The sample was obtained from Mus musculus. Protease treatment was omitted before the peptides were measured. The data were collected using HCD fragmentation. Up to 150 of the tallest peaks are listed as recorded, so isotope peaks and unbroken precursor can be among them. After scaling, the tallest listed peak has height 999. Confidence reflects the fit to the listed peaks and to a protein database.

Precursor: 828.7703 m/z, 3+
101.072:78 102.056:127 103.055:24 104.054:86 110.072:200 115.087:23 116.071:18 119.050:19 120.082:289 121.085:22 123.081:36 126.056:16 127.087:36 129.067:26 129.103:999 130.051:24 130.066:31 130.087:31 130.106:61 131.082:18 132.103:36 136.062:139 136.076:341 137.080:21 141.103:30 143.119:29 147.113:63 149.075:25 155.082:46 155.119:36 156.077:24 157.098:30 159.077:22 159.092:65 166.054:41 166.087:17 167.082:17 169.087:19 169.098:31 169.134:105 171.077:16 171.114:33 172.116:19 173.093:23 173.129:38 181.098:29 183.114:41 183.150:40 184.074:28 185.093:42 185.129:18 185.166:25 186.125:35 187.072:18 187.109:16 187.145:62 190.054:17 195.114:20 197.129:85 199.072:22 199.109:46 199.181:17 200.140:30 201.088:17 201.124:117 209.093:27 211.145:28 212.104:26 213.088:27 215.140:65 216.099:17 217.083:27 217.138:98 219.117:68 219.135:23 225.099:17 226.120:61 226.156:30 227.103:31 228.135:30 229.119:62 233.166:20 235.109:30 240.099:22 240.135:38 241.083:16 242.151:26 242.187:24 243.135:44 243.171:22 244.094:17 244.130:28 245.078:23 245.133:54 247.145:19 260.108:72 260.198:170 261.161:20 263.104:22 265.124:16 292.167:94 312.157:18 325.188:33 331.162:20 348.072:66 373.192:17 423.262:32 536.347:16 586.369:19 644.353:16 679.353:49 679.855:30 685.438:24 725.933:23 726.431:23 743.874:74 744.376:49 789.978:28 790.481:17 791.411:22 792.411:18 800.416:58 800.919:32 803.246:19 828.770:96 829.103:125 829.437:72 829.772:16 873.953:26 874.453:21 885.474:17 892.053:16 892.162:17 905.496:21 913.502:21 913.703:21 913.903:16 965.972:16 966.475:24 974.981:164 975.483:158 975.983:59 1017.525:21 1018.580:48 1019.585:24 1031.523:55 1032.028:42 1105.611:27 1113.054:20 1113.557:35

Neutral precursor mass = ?
(m/z − 1.00728) × 3 = 2483.289 Da.

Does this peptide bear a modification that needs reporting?
None to report.

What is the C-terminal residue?
Leucine or isoleucine (L/I).

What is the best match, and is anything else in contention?
MIIYRDLISHDELFSDIYKI
Assignment confidence: very strong
Next best: -

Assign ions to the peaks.
Imm-E = 102.06, Imm-M = 104.05, Imm-H = 110.07, Imm-F = 120.08, Imm-F isotope = 121.09, y1 = 132.10, Imm-Y = 136.08, Imm-Y isotope = 137.08, a2 = 217.14, y2-H2O = 242.19, y2-NH3 = 243.17, b2 = 245.13, y2 = 260.20, y3 = 423.26, y4 = 536.35, b11(2+) = 679.35, b11(2+) isotope = 679.86, b12(2+) = 743.87, b12(2+) isotope = 744.38, b13(2+) = 800.42, b13(2+) isotope = 800.92, precursor(3+) = 828.77, precursor(3+) isotope = 829.10, precursor(3+) 2nd isotope = 829.44, precursor(3+) 3rd isotope = 829.77, b14(2+) = 873.95, b14(2+) isotope = 874.45, y7 = 885.47, b7 = 905.50, b16-H2O(2+) = 965.97, b16-NH3(2+) = 966.48, b16(2+) = 974.98, b16(2+) isotope = 975.48, b16(2+) 2nd isotope = 975.98, b8 = 1018.58, b8 isotope = 1019.59, b17(2+) = 1031.52, b17(2+) isotope = 1032.03, b9 = 1105.61, b18(2+) = 1113.05, b18(2+) isotope = 1113.56

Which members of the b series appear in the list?
b2, b7, b8, b9, b11, b12, b13, b14, b16, b17 and b18.

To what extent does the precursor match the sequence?
The expected m/z is 828.7663, making the error +4.8 ppm.

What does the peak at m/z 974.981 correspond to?
Peak m/z 974.981 -> b16(2+): the first 16 residues (MIIYRDLISHDELFSD), charge 2+.